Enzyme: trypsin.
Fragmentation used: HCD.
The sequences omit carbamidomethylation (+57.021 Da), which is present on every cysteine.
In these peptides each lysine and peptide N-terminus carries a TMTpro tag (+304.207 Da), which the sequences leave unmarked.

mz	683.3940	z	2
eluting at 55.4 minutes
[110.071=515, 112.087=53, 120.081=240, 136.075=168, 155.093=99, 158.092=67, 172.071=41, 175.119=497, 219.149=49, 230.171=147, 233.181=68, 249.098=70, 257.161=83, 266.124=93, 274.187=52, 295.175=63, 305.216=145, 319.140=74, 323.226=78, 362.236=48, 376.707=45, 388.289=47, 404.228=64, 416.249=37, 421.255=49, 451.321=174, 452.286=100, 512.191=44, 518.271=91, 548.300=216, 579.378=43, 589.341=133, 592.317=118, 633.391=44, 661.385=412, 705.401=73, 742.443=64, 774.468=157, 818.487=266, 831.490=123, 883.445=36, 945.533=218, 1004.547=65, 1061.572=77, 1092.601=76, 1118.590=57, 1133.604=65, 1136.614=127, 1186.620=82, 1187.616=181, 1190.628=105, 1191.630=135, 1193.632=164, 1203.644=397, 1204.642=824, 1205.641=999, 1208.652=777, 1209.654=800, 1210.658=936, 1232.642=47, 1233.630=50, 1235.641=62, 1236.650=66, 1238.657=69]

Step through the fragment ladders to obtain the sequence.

Charge 2+ and m/z 683.3940 put the neutral mass of the precursor at 1364.773 Da.

y series, C-terminal residue first, counted from water plus a proton (19.018):
y1 175.119: +156.101 = R
y2 274.187: +99.068 = V
y3 421.255: +147.068 = F
y5 592.317: +171.062 = a gap that may be G + N (this step gives no order)
y6 705.401: +113.084 = L/I
y7 818.487: +113.086 = L/I
y? 1004.547: +186.060 = a gap that may be W, or A + D, or E + G (this step gives no order)
Step from the last y ion to MH+: 361.23 = G with the terminal +304.21

b series, read from the N-terminus, starting from a proton (1.007):
b1 362.236: +361.229 = G with the terminal +304.21
b? 548.300: +186.064 = a gap that may be W, or A + D, or E + G (this step gives no order)
b? 661.385: +113.085 = L/I
b? 774.468: +113.083 = L/I
b? 831.490: +57.022 = G
b? 945.533: +114.043 = N
b? 1092.601: +147.068 = F
Interval from the last b ion to the full peptide (MH+ less H2O): 255.17 = a gap that may be R + V (this step gives no order)

Combined: G{186.064}LLGNFVR. These steps give only the mass of each gap. Each L may be isoleucine.

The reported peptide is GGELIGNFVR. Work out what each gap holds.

GE accounts for the 186.064 gap (calc. 186.064).
The peptide's calculated mass is 1364.774 Da.

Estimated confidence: 0.99
Annotated peaks: {"immonium R-17": 112.087, "immonium F": 120.081, "y1-17": 158.092, "y1": 175.119, "y2-17": 257.161, "y2": 274.187, "tag ion": 305.216, "GNF internal": 319.140, "b1": 362.236, "y3-17": 404.228, "y3": 421.255, "y4-17": 518.271, "b3": 548.300, "y5": 592.317, "a4": 633.391, "b4": 661.385, "y6": 705.401, "b5": 774.468, "y7": 818.487, "b6": 831.490, "b7": 945.533, "y9": 1004.547, "b8": 1092.601}